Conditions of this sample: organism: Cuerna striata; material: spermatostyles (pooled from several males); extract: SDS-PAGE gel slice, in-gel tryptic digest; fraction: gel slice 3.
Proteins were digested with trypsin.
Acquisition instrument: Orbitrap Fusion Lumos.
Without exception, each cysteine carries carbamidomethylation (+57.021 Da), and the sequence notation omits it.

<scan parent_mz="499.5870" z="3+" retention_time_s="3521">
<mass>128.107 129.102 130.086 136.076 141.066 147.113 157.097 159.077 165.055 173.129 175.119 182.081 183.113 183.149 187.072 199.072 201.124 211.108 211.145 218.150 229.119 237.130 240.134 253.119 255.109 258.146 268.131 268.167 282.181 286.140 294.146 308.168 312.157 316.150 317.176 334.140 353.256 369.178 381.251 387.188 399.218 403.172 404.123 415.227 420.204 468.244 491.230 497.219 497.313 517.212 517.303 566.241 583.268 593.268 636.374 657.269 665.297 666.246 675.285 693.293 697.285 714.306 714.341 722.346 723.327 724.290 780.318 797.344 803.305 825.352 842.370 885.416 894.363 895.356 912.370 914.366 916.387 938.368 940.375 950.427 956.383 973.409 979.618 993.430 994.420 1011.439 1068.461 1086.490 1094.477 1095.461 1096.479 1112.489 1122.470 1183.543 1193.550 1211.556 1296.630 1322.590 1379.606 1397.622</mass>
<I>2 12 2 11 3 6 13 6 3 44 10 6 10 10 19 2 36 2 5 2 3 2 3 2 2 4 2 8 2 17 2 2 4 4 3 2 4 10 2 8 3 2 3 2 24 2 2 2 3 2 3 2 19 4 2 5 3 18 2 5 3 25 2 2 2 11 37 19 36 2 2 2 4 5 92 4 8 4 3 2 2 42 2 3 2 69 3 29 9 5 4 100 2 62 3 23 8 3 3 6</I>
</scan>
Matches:
#1 TVIPLGLHCCGNR 99%
Mods: only the fixed ones
Molecular formula: C62H105N21O18S2
Calculated mass: 1495.7388 Da
Error: +0.3 ppm
Backbone bonds with an ion: 8 of 12
Precursor neutral mass: 1495.739 Da
Order not fixed by the main ion series: T1-V2, C9-N12
Assignments: 173.129 [a2] | 175.119 [y1] | 183.113 [b2-H2O] | 201.124 [b2] | 268.167 [internal PLG] | 381.251 [internal IPLG] | 666.246 [y5] | 803.305 [y6] | 916.387 [y7] | 956.383 [y8-NH3] | 973.409 [y8] | 1086.490 [y9] | 1183.543 [y10] | 1296.630 [y11]